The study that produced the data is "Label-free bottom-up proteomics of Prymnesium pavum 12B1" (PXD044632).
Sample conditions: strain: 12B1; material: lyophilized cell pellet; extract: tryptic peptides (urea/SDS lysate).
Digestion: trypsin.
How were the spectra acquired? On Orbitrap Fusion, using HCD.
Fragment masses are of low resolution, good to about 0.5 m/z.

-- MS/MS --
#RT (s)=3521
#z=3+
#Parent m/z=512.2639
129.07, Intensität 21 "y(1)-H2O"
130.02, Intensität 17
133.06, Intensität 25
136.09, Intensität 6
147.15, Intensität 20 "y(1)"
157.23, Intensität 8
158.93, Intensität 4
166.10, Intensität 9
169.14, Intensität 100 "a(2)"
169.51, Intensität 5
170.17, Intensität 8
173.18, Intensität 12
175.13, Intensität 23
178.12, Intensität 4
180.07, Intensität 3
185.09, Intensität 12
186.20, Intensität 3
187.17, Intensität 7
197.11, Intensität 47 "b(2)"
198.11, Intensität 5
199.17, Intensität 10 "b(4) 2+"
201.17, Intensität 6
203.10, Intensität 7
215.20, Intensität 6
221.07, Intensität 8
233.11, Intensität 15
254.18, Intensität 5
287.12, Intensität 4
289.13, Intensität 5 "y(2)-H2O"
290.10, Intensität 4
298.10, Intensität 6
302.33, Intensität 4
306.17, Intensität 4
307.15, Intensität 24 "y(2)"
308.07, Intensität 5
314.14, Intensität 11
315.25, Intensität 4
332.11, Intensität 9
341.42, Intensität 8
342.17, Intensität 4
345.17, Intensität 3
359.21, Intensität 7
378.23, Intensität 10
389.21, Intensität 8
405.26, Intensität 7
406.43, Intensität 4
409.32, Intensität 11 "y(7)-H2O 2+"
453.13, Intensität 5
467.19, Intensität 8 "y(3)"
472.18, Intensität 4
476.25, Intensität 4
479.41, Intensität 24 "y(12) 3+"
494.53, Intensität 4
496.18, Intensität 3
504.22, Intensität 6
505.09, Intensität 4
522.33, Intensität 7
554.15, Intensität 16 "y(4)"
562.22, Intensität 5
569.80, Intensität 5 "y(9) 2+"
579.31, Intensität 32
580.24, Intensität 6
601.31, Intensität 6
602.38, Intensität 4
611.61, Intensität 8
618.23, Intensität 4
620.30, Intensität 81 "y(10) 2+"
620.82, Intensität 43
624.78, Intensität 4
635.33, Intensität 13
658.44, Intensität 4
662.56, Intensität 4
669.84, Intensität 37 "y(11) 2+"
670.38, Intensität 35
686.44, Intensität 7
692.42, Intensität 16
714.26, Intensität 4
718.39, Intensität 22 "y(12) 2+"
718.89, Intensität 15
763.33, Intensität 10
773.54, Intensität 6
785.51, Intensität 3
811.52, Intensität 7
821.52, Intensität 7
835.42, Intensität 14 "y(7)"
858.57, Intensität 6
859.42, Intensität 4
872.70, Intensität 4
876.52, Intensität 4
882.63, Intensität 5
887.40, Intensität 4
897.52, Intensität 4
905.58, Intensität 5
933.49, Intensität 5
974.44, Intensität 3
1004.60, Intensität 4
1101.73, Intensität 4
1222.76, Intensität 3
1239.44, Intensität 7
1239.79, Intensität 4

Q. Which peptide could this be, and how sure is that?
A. {"VPVTFRPLASC[Carbamidomethyl]C[Carbamidomethyl]K": "99%"}

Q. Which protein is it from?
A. ATP-grasp domain-containing protein (AB1Y20_020128, A0AB34JWF2), residues 337 to 349.

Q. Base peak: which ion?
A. m/z 169.14 corresponds to a(2), i.e. the first 2 residues (VP), charge 1+, minus CO.